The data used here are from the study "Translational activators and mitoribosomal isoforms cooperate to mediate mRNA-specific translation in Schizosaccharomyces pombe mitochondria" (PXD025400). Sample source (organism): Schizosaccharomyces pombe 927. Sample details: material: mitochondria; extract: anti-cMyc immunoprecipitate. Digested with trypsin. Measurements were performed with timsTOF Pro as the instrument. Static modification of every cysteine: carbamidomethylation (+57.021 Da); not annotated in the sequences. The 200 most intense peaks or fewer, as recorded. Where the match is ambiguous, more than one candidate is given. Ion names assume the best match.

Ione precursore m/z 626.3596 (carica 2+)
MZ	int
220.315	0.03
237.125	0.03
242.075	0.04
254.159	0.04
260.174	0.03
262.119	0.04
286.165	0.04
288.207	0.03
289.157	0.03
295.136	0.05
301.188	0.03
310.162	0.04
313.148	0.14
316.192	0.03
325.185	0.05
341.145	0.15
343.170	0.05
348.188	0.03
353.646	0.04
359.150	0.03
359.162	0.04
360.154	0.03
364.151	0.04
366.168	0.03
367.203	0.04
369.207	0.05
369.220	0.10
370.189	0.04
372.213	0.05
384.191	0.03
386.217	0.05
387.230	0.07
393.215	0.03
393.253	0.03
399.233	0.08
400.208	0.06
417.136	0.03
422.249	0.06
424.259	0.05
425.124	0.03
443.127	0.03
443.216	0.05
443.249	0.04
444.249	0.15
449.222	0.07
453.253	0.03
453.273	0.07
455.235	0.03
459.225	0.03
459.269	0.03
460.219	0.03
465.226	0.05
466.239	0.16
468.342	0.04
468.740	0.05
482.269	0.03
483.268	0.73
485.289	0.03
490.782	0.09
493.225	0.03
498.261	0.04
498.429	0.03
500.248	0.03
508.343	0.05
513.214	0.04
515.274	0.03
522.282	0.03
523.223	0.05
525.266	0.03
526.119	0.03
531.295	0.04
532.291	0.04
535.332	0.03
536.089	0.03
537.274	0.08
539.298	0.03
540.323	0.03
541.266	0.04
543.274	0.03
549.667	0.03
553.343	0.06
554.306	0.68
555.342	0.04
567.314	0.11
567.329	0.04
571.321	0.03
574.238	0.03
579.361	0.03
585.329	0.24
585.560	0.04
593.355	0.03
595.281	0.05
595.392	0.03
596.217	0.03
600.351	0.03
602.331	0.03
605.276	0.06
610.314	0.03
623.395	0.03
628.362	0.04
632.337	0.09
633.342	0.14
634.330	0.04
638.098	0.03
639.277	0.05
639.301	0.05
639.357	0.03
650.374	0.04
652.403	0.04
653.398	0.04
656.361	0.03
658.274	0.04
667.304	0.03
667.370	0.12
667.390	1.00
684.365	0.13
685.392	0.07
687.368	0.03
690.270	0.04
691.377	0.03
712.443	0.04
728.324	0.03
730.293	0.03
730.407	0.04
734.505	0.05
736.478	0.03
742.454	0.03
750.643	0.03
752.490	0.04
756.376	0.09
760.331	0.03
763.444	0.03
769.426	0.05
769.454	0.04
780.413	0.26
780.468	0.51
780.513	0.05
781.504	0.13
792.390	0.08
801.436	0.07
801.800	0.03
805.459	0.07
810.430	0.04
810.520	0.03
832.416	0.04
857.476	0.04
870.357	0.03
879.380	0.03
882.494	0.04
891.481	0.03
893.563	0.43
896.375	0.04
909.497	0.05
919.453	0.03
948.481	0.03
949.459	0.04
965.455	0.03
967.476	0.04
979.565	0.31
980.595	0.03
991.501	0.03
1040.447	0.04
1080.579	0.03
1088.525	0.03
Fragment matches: y3 +PRN (386.217); y4 +P (483.268); y5 +A (554.306); y6 +I (667.390); y7 +L (780.468); y8 +I (893.563); b4 (359.162); b6 +IL (585.329); b8 +IA (769.454); y4-NH3 (466.239); y5-NH3 (537.274); y6-NH3 (650.374); y7-NH3 (763.444); b3-H2O (242.075); b4-H2O (341.145); b6-H2O (567.314)
ID: GDSVILIAPPRN (confidence 99%)
PTMs: none
Chemical formula: C55H94N16O17
Monoisotopic mass: 1250.6983 Da
Intensity explained: 38%
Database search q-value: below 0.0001
Protein match: LSM complex subunit lsm3 (lsm3, Q9Y7M4)